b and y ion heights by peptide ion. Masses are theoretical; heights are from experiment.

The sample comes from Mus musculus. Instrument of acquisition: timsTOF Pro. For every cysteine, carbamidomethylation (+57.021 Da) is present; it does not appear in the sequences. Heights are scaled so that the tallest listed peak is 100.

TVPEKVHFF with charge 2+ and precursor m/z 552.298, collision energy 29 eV
313.155 45 y2
450.214 100 y3
549.282 39 y4
555.314 15 b5
677.377 41 y5
791.441 40 b7
806.420 45 y6
903.472 32 y7

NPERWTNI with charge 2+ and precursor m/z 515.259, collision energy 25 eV
341.146 39 b3
347.193 41 y3
497.247 27 b4
533.272 38 y4
683.326 75 b5
689.373 65 y5
784.374 61 b6
818.416 100 y6
898.417 55 b7
915.468 77 y7

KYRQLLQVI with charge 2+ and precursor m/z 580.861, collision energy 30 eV
359.229 88 y3
689.409 86 b5
802.493 100 b6
930.552 48 b7
1029.620 80 b8
1032.620 92 y8

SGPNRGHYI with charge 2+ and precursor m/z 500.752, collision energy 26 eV
295.165 80 y2
432.224 35 y3
489.246 83 y4
512.258 73 b5
706.338 83 b7
759.390 75 y6
856.442 37 y7
869.401 100 b8

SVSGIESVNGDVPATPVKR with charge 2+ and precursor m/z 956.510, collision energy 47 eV
331.161 62 b4
499.335 65 y4
573.288 100 b6
600.383 72 y5
660.320 79 b7
768.473 30 y7
867.541 48 y8
873.431 34 b9
1039.589 63 y10

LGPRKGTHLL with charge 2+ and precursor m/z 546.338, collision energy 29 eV
382.245 100 y3
424.267 87 b4
483.293 82 y4
540.314 85 y5
552.362 86 b5
609.383 40 b6
710.431 66 b7
847.490 70 b8
921.563 49 y8
960.574 11 b9
978.584 53 y9